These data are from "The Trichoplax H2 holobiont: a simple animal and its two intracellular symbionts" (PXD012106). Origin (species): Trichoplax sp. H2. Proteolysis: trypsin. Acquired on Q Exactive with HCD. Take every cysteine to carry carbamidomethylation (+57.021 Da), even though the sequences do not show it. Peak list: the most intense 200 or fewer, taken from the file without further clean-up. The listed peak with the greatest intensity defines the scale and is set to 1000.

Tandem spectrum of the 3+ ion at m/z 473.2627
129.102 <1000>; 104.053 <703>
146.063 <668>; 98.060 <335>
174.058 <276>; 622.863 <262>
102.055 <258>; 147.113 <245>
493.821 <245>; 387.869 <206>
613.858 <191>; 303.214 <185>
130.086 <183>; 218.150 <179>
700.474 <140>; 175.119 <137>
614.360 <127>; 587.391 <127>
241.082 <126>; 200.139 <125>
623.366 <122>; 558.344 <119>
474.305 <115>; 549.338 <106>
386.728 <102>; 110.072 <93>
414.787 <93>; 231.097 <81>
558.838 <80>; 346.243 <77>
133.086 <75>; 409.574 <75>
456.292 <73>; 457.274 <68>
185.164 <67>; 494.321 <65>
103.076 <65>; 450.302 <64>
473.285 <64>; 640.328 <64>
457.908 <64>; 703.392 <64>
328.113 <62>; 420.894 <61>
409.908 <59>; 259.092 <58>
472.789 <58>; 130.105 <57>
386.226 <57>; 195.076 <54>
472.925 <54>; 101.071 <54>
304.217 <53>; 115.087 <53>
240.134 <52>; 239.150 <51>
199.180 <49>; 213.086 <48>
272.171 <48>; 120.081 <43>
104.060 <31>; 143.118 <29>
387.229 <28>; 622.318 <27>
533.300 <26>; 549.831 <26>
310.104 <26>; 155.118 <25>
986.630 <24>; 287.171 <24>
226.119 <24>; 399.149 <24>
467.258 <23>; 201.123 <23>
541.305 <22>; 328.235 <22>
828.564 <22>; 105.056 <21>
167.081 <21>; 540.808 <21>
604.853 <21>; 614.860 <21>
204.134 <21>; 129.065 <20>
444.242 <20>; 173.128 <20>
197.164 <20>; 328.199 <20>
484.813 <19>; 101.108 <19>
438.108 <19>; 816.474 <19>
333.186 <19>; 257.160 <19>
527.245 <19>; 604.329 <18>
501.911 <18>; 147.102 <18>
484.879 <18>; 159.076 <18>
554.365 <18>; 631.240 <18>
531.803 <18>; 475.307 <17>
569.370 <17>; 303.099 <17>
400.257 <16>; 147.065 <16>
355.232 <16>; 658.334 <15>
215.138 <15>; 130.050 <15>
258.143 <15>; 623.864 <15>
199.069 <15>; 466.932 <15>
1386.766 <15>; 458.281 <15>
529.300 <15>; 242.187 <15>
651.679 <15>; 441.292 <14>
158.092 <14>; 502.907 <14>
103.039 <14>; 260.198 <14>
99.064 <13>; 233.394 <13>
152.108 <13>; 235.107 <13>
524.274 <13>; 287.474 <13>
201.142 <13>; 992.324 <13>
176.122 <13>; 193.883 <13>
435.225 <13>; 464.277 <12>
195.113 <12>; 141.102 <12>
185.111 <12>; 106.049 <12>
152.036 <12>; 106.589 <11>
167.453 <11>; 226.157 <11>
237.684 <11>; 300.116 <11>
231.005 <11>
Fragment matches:
  147.113 y(1)
  218.150 y(2)
  346.243 y(3)
  587.391 y(5)
  700.474 y(6)
  828.564 y(7)
  414.787 y(7)²⁺
  450.302 y(8)²⁺
  986.630 y(9)
  493.821 y(9)²⁺
  558.344 y(10)²⁺
  622.863 y(11)²⁺
  174.058 b(1)
  303.099 b(2)
  129.102 y(1)-H2O
  130.086 y(1)-NH3
  200.139 y(2)-H2O
  201.123 y(2)-NH3
  328.235 y(3)-H2O
  456.292 y(4)-H2O
  457.274 y(4)-NH3
  484.813 y(9)-H2O²⁺
  549.338 y(10)-H2O²⁺
  549.831 y(10)-NH3²⁺
  613.858 y(11)-H2O²⁺
  146.063 a(1)
  467.258 precursor-H2O³⁺
  159.076 int. SA
  231.097 int. EE-CO
  241.082 int. EE-H2O
  242.187 int. KL
  257.160 int. QK
  259.092 int. EE
  287.171 int. SAK
  328.199 int. QKA
  355.232 int. LIQ
  400.257 int. SAKL
  101.071 Imm-Q
  101.108 Imm-K
  102.055 Imm-E
  104.053 Imm-M
  105.056 Imm-M isotope
  130.105 y(1)-H2O isotope
  147.065 a(1) isotope
  201.142 y(2)-H2O isotope
  458.281 y(4)-NH3 isotope
  494.321 y(9)²⁺ isotope
  614.360 y(11)-H2O²⁺ isotope
  614.860 y(11)-H2O²⁺ 2nd isotope
  623.366 y(11)²⁺ isotope
  623.864 y(11)²⁺ 2nd isotope
First choice: (ac)-MEESAKLIQKAK
Confidence: 99%
Modifications: acetylation on the N-terminus; Mass error: +1.1 ppm; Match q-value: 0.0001; From protein: 14-3-3 domain-containing protein (TRIADDRAFT_63361, B3S468); Precursor neutral mass: 1416.766 Da; Stretches of unproven order: I8-Q9